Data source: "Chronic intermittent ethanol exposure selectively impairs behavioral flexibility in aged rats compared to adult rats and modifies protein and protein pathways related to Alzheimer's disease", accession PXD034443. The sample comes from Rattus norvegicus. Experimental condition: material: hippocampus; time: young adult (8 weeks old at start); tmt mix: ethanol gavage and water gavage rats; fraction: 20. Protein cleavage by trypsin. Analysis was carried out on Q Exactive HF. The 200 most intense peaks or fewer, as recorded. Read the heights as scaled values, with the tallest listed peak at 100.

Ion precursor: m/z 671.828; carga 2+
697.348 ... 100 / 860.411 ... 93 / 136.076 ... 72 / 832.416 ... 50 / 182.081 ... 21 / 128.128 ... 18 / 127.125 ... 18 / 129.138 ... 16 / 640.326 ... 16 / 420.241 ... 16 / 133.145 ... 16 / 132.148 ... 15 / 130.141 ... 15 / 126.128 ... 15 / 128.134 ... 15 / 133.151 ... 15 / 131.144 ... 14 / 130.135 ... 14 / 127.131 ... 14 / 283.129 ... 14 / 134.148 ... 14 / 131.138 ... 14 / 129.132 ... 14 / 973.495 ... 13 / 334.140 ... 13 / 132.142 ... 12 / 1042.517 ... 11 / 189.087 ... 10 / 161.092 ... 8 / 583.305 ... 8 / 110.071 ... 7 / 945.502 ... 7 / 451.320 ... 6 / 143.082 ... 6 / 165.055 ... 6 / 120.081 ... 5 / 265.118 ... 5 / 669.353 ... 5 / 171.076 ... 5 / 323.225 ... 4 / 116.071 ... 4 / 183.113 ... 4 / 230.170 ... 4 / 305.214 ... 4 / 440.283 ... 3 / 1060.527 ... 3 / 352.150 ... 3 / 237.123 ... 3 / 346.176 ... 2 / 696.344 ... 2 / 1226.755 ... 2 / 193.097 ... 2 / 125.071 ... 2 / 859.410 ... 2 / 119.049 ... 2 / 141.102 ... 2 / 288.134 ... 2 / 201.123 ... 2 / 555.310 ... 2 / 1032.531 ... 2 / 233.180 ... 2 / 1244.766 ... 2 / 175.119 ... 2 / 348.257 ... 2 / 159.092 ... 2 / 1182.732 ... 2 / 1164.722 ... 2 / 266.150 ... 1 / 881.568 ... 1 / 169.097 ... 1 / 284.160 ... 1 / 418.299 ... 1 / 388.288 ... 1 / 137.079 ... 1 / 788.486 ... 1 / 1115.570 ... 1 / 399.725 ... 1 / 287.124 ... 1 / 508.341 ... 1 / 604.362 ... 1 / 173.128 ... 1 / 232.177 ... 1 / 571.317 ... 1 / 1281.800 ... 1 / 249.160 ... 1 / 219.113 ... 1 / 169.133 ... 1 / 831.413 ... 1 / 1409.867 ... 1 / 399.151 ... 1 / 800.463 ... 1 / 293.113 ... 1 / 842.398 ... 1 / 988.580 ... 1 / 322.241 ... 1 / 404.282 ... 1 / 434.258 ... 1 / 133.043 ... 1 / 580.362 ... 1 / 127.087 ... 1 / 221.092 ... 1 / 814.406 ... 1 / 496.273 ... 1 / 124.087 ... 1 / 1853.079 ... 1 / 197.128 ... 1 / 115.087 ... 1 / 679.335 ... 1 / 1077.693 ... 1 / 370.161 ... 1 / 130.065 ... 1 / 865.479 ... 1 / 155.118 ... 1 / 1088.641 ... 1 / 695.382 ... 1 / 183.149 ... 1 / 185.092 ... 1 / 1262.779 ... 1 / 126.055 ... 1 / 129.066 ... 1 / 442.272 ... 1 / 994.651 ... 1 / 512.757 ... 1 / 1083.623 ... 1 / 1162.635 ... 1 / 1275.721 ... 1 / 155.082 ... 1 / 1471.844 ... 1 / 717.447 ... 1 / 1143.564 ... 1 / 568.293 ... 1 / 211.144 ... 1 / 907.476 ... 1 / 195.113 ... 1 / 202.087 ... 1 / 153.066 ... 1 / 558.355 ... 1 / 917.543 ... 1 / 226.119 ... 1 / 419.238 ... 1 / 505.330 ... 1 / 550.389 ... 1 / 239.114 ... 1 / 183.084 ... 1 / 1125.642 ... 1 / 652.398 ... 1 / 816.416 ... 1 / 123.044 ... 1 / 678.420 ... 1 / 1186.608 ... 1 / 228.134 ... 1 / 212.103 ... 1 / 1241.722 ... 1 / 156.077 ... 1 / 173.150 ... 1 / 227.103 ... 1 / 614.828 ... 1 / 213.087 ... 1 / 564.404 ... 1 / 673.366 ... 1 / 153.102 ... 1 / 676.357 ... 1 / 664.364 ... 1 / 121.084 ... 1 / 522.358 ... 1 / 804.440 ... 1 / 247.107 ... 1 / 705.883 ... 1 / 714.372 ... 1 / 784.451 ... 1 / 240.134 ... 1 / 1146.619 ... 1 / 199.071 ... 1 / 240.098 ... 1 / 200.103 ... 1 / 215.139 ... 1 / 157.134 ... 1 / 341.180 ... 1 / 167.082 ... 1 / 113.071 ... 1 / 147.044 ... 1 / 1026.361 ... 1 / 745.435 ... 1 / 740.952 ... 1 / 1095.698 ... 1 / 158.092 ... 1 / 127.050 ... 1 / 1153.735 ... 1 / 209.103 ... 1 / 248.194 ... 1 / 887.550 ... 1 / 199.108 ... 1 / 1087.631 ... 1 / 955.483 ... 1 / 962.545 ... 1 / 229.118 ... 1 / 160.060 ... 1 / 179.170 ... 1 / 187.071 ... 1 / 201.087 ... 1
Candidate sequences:
* [TMTpro]-DYGGYLSTY 99%
Bonds covered: 8 of 8 | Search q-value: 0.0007 | From protein: A-type potassium channel modulatory protein DPP6 (Dpp6, P46101) | Precursor neutral mass: 1341.641 Da | Termini: one end was not made by the enzyme | Order not fixed by the main ion series: none
Peak annotations: 182.081 y_1, 283.129 y_2, 370.161 y_3, 420.241 b_1, 583.305 b_2, 640.326 b_3, 697.348 b_4, 860.411 b_5, 973.495 b_6, 1060.527 b_7, 265.118 y_2-H2O, 352.150 y_3-H2O, 679.335 b_4-H2O, 842.398 b_5-H2O, 955.483 b_6-H2O, 1042.517 b_7-H2O, 1143.564 b_8-H2O, 555.310 a_2, 669.353 a_4, 832.416 a_5, 945.502 a_6, 1032.531 a_7, 161.092 internal-ST-CO, 171.076 internal-ST-H2O, 173.128 internal-LS-CO, 183.113 internal-LS-H2O, 189.087 internal-ST, 193.097 internal-YG-CO, 201.123 internal-LS, 221.092 internal-YG, 136.076 imm(Y), 305.214 tag ion, 126.128 reporter, 127.125 reporter, 127.131 reporter, 128.128 reporter, 128.134 reporter, 129.132 reporter, 129.138 reporter, 130.135 reporter, 130.141 reporter, 131.138 reporter, 131.144 reporter, 132.142 reporter, 132.148 reporter, 133.145 reporter, 133.151 reporter, 134.148 reporter, 137.079 imm(Y) M+1, 183.084 y_1 M+1